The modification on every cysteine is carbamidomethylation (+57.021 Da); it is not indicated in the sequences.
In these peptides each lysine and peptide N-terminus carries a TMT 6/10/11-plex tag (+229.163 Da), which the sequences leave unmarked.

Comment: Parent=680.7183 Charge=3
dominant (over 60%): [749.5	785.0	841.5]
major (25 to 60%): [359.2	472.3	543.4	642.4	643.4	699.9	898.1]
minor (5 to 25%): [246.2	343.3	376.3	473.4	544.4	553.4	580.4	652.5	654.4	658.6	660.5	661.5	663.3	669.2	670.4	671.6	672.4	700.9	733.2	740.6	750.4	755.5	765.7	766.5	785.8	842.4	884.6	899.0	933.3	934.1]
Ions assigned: 246.2 [y2 +AR] | 359.2 [y3 +I] | 472.3 [y4 +I] | 543.4 [y5 +A] | 642.4 [y6 +V] | 755.5 [y7 +L] | 884.6 [y8 +E] | 580.4 [y10²⁺ +CD] | 343.3 [b1 +L] | 553.4 [b3 +PI] | 652.5 [b4 +V] | 766.5 [b5 +N] | 643.4 [b9²⁺] | 699.9 [b10²⁺ +L] | 749.5 [b11²⁺ +V] | 785.0 [b12²⁺ +A] | 841.5 [b13²⁺ +I] | 898.1 [b14²⁺ +I] | 933.3 [b15²⁺ +A] | 740.6 [b11-H2O²⁺] | 473.4 [y4+i] | 544.4 [y5+i]
Match: LPIVNDCDELVAIIAR (almost certain)
Mods: only the fixed ones | Formula: C87[13C]4H155N22[15N]O27S | Monoisotopic mass: 2039.1288 Da | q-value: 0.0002 | From protein: Inosine-5'-monophosphate dehydrogenase 1 (IMPDH1, P20839) | Taxon: Homo sapiens | Observed mass: 2039.133 Da

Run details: Source species: Homo sapiens. Sample conditions: strain: OCI-AML3; material: cells. Enzyme: trypsin. MS2 fragmentation method: CID. MS2 resolution: low (0.5 m/z tolerance).